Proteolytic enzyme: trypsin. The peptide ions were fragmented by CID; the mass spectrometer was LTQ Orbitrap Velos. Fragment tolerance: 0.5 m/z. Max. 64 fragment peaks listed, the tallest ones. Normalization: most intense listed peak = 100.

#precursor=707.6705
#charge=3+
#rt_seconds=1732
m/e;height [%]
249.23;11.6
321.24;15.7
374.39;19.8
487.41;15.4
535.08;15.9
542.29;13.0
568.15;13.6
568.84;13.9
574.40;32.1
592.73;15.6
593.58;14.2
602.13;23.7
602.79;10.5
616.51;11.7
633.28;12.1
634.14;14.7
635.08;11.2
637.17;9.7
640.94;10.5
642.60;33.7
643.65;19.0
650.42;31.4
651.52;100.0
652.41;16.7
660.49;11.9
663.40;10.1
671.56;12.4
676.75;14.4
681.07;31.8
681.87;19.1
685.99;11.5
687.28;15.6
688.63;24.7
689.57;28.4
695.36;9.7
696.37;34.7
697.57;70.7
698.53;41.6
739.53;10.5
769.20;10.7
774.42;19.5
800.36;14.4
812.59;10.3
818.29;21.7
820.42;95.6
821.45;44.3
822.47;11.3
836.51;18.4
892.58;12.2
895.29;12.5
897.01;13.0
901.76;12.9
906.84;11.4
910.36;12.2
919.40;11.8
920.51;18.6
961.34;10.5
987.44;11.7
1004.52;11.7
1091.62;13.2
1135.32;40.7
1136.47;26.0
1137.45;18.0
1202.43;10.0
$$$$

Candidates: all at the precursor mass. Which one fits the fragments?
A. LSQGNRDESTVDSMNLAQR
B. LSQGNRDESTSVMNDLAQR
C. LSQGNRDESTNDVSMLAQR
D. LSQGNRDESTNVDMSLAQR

Choice D (LSQGNRDESTNVDMSLAQR). Tally of matched b and y ions: 11 for A, 10 for B, 12 for C and 16 for D.

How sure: 99%
Fragment ions: y3 374.39, y4 487.41, y10^2 568.15, y5 574.40, b11^2 602.13, b12-18^2 642.60, b12^2 651.52, b14^2 774.42, b15^2 818.29, y7 820.42, y7 iso1 821.45, y16^2 897.01, b17^2 910.36, y8 919.40, y17^2 961.34, b9 987.44, y18^2 1004.52, b11 1202.43